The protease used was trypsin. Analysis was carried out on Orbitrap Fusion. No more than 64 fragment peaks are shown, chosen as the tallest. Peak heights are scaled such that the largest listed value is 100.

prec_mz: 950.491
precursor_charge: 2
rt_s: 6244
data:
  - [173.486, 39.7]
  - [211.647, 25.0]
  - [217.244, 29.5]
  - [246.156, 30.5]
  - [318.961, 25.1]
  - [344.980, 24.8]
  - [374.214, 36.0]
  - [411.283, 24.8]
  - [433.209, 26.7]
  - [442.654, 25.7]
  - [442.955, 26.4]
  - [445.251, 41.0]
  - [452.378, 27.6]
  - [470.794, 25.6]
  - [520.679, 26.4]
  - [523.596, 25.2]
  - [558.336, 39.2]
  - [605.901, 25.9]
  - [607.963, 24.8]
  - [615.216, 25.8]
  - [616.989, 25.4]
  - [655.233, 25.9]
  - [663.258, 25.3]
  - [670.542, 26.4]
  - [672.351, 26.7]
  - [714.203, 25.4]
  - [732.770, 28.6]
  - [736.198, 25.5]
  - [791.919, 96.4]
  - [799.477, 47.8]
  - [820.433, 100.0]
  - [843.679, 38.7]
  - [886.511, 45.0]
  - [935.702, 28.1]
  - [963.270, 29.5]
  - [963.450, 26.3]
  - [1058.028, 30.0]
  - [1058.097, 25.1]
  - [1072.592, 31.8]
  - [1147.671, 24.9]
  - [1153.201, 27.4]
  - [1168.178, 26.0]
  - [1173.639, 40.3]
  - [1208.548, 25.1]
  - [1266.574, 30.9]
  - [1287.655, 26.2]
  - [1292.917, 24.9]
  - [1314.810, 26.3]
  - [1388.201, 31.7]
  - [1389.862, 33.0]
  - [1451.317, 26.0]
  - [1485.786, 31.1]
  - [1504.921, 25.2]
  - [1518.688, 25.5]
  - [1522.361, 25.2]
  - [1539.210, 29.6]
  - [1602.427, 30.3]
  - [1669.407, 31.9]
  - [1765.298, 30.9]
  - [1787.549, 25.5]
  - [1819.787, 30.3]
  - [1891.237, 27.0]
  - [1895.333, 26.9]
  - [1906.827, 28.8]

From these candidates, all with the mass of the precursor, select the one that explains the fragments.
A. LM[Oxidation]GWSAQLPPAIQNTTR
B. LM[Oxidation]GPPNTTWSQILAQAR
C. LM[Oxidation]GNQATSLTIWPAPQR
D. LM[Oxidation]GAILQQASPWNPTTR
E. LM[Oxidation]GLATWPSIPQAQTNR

LM[Oxidation]GPPNTTWSQILAQAR, choice B. b and y ions with a match: 2 for A, 11 for B, 2 for C, 2 for D and 2 for E.

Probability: 0.99
Fragment assignments: y(2) 246.156, y(3) 374.214, y(4) 445.251, y(5) 558.336, y(14)^2+ 791.919, y(7) 799.477, y(15)^2+ 820.433, y(8) 886.511, y(9) 1072.592, y(10) 1173.639, y(13) 1485.786